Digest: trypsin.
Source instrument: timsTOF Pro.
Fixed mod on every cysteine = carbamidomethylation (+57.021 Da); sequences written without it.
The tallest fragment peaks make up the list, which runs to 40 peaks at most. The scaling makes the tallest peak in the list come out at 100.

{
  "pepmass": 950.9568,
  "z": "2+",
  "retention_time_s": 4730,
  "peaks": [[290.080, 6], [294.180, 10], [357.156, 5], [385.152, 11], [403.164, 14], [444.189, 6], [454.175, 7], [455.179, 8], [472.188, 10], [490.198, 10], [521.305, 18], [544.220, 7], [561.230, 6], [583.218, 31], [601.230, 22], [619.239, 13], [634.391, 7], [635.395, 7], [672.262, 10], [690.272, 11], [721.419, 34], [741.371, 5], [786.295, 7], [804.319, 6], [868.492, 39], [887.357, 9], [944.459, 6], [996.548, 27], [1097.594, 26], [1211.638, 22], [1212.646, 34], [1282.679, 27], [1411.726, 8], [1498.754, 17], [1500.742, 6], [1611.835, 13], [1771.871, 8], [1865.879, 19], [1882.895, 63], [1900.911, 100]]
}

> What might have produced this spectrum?
* ECLSEANTQFSLNLFK, 0.99

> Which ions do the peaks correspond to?
ion	m/z
y2 +FK	294.18
y4 +NL	521.31
y5 +L	634.39
y6 +S	721.42
y7 +F	868.49
y8 +Q	996.55
y9 +T	1097.59
y10 +N	1211.64
y11 +A	1282.68
y12 +E	1411.73
y13 +S	1498.75
y14 +L	1611.84
y15 +C	1771.87
b2 +EC	290.08
b3 +L	403.16
b4 +S	490.20
b5 +E	619.24
b6 +A	690.27
b7 +N	804.32
y13-NH3^2+	741.37
b3-H2O	385.15
b4-H2O	472.19
b5-H2O	601.23
b6-H2O	672.26
b8-H2O	887.36
precursor	1900.91

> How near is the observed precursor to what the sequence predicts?
The computed m/z is 950.9591; the error is therefore -2.4 ppm.

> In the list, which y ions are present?
y2, y4, y5, y6, y7, y8, y9, y10, y11, y12, y13, y14 and y15.